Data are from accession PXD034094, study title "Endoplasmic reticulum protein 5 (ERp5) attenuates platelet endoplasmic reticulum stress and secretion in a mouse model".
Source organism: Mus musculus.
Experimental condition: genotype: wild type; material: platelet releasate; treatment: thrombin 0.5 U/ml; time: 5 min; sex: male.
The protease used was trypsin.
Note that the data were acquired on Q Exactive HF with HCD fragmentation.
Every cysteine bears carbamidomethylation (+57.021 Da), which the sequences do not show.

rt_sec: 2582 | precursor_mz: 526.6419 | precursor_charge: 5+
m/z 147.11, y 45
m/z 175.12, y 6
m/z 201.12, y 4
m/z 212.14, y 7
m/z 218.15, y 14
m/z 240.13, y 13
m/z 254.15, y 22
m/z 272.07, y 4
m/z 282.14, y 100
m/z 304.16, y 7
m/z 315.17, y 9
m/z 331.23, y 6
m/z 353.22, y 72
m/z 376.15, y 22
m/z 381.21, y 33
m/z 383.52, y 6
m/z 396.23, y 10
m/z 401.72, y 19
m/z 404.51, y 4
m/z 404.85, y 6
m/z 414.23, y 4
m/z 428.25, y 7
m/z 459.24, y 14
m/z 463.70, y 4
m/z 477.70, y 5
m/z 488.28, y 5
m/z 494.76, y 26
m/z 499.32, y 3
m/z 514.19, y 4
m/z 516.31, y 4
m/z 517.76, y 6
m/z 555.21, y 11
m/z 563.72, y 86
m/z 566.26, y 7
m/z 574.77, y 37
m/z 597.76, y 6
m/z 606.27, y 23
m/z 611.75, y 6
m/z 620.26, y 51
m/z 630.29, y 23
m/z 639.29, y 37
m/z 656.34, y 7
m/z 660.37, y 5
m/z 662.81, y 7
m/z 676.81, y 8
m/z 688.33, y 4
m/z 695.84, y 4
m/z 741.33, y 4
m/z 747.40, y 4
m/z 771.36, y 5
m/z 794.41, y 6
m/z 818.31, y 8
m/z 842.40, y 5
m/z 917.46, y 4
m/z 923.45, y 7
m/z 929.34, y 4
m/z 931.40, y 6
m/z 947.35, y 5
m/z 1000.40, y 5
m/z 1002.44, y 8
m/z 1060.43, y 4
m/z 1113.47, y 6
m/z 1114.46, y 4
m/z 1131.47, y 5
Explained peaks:
147.11  y1
201.12  y2-17
212.14  a2
218.15  y2
240.13  b2
331.23  y3
376.15  b9(3+)
383.52  y10(3+)
401.72  y7(2+)
459.24  y8(2+)
477.70  b7(2+)
494.76  y9(2+)
555.21  b9-17(2+)
563.72  b9(2+)
566.26  y10-17(2+)
574.77  y10(2+)
611.75  b10-17(2+)
620.26  b10(2+)
630.29  y11-18(2+)
639.29  y11(2+)
676.81  b11(2+)
695.84  y12(2+)
741.33  b12(2+)
917.46  y8
1131.47  y19(2+)
Interpretation: [+26.0157]-VNKECCHGDLLECADDRAELAK, 85% / anything else, 15%
Mods: an acetaldehyde adduct on the N-terminus
Mass error: +0.0 ppm
Explained intensity: 51%
Protein: Albumin (Alb, P07724)
Precursor neutral mass: 2628.173 Da
Residues the ladder does not order: V1-N2, E4-H7, G8-D9, D16-E19